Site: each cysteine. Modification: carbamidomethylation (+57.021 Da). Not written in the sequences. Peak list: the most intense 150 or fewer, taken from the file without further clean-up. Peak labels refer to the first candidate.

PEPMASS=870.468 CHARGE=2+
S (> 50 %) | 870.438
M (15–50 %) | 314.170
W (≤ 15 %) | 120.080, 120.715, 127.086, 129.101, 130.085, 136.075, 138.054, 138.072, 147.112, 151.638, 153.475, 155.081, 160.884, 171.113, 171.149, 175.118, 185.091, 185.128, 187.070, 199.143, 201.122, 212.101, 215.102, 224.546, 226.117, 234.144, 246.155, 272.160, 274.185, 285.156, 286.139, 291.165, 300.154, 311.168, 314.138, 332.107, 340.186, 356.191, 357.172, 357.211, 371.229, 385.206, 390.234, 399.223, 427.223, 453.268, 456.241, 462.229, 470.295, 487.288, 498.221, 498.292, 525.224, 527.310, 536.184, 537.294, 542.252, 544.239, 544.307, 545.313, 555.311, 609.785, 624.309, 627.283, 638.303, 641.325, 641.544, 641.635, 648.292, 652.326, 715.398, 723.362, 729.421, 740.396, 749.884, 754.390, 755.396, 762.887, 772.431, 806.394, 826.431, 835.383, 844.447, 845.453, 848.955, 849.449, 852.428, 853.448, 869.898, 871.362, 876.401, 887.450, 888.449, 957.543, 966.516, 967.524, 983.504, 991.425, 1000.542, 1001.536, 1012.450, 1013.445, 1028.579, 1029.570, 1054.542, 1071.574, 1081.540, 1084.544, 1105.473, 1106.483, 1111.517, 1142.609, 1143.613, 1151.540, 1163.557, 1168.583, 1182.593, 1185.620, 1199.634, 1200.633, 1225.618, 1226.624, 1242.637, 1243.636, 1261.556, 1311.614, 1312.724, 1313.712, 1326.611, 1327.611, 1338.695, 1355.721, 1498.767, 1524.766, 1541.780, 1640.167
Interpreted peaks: 314.170 b3+, 1242.637 y13+, 544.307 y6+, 385.206 b4+, 887.450 y9+, 291.165 y3+, 1000.542 y10+, 772.431 y8+, 171.149 a2+, 300.154 internal-DAL, 740.396 b8+, 399.223 internal-VDAL, 1225.618 y13-NH3+, 286.139 internal-VDA, 199.143 b2+, 1185.620 y12+, 487.288 y5+, 1071.574 y11+, 1243.636 y13+ isotope, 129.101 y1-H2O+, 983.504 y10-NH3+, 357.211 a4+, 185.128 internal-AL, 498.292 b5+, 147.112 y1+, 1001.536 y10+ isotope, 888.449 y9+ isotope, 1355.721 y14+, 1541.780 y16+, 1524.766 y16-NH3+, 723.362 b8-NH3+, 1054.542 y11-NH3+, 470.295 a5+, 555.311 b6+, 1168.583 y12-NH3+, 356.191 internal-ALGN, 755.396 y8-NH3+, 652.326 b7-NH3+, 234.144 y2+, 187.070 internal-DA, 1338.695 y14-NH3+, 357.172 internal-DALG, 715.398 y7+, 130.085 y1-NH3+, 215.102 internal-VD, 545.313 y6+ isotope, 390.234 y4+, 1226.624 y13-NH3+ isotope, 171.113 internal-LG, 311.168 internal-GPVG, 762.887 y16-NH3++, 285.156 internal-LGN, 127.086 internal-GP-CO, 537.294 b6-H2O+, 155.081 internal-GP
Best match: VVDALGNAIDGK(carb)GPVGSK
Certainty: 90%
PTMs: carbamylation on K12; Share of listed intensity explained: 45%; Protein match: ATP synthase subunit alpha (ATP5F1A, A0A1B1X469); Residues: 150-167; Protein's organism: Canis lupus; Stretches of unproven order: none

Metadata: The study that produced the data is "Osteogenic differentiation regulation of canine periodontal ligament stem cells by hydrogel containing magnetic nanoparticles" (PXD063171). The biological source of the sample is Canis lupus lupus. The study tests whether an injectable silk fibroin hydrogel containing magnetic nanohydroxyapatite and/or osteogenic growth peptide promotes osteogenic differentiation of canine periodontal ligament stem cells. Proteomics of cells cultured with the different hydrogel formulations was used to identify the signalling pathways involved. Conditions of this sample: material: periodontal ligament stem cells. Protein digestion was performed with trypsin. Analysis was carried out on Q Exactive.